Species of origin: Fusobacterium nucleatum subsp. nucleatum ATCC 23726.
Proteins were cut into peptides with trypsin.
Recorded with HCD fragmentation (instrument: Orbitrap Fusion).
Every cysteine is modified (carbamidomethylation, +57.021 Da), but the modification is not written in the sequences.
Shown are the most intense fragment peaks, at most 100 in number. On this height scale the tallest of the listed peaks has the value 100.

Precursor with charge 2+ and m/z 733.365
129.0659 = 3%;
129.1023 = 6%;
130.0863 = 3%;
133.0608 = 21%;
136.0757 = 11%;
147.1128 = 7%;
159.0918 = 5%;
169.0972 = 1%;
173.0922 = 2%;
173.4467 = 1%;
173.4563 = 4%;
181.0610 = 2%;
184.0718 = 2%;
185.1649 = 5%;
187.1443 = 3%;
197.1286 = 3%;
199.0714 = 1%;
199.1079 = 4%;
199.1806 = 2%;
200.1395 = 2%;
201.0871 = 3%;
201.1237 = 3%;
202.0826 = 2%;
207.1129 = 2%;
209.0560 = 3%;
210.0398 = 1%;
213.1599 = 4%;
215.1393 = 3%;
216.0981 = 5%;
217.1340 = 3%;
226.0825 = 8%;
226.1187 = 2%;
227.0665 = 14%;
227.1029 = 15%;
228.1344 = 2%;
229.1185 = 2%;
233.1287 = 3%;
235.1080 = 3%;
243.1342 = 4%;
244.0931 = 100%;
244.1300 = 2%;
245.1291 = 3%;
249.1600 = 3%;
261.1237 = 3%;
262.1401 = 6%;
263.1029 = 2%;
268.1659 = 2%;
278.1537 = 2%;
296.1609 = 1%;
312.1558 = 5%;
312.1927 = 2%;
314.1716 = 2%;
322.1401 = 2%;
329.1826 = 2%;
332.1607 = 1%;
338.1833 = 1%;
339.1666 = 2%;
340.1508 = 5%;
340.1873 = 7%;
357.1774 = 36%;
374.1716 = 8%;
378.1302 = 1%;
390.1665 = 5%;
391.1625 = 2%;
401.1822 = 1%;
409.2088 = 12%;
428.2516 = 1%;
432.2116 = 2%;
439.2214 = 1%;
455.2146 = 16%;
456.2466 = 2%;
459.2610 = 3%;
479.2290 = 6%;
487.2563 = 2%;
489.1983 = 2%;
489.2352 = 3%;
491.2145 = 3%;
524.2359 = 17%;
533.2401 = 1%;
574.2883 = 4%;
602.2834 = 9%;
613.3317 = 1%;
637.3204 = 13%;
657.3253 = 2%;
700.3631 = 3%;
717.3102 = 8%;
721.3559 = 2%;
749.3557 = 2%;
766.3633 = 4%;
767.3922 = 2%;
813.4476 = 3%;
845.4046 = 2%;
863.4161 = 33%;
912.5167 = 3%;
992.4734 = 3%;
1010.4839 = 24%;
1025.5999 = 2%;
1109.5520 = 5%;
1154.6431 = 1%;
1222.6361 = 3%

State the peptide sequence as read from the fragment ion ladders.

The precursor is at m/z 733.365, its charge is 2+, and its neutral mass is 1464.715 Da.

Take water plus a proton (19.018) as the start and read the y series from the C-terminus:
y1 147.1128: +128.0950 = K
y2 262.1401: +115.0273 = D
y3 409.2088: +147.0687 = F
y4 524.2359: +115.0271 = D
y5 637.3204: +113.0845 = L/I
y6 766.3633: +129.0429 = E
y7 863.4161: +97.0528 = P
y8 1010.4839: +147.0678 = F
y9 1109.5520: +99.0681 = V
y10 1222.6361: +113.0841 = L/I
Going from the last y ion to the whole peptide (MH+): 243.09 = a gap (could be D + Q, or E + N, or G + W, in either order)

Stepping through the b ions from the N-terminus, beginning from a proton (1.007):
b2 244.0931: +243.0858 = a gap (could be D + Q, or E + N, or G + W, in either order)
b3 357.1774: +113.0843 = L/I
b4 456.2466: +99.0692 = V
b6 700.3631: +244.1165 = a gap (could be F + P, or L/I + M, in either order)

These singly charged ions give only part of the sequence: {243.0858}LVFPELDFDK. Each L may be isoleucine.

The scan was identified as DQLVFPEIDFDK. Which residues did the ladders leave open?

243.0858 = DQ (calculated 243.086)
Peptide mass: 1464.714 Da (calculated).

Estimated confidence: very high
Peak labels: [(244.09, "b2"), (357.18, "b3"), (863.42, "y7"), (1010.48, "y8"), (524.24, "y4"), (455.21, "internal-PEID"), (227.10, "internal-PE"), (227.07, "b2-NH3"), (637.32, "y5"), (409.21, "y3"), (602.28, "internal-PEIDF"), (226.08, "b2-H2O"), (717.31, "internal-PEIDFD"), (374.17, "internal-FPE"), (340.19, "internal-PEI"), (147.11, "y1"), (262.14, "y2"), (129.10, "y1-H2O"), (1109.55, "y9"), (340.15, "b3-NH3"), (216.10, "a2"), (185.16, "internal-LV-CO"), (243.13, "internal-EI"), (766.36, "y6"), (199.11, "internal-PE-CO"), (213.16, "internal-LV"), (215.14, "internal-EI-CO"), (130.09, "y1-NH3"), (245.13, "internal-FP"), (700.36, "b6"), (235.11, "internal-DF-CO"), (217.13, "internal-FP-CO"), (992.47, "y8-H2O"), (491.21, "internal-IDFD"), (1222.64, "y10"), (201.12, "internal-ID-CO"), (229.12, "internal-ID"), (263.10, "internal-DF"), (339.17, "b3-H2O"), (432.21, "y7^2"), (845.40, "y7-H2O"), (456.25, "b4"), (329.18, "a3"), (487.26, "internal-FPEI"), (244.13, "y2-H2O"), (439.22, "b4-NH3"), (378.13, "internal-DFD"), (428.25, "a4")]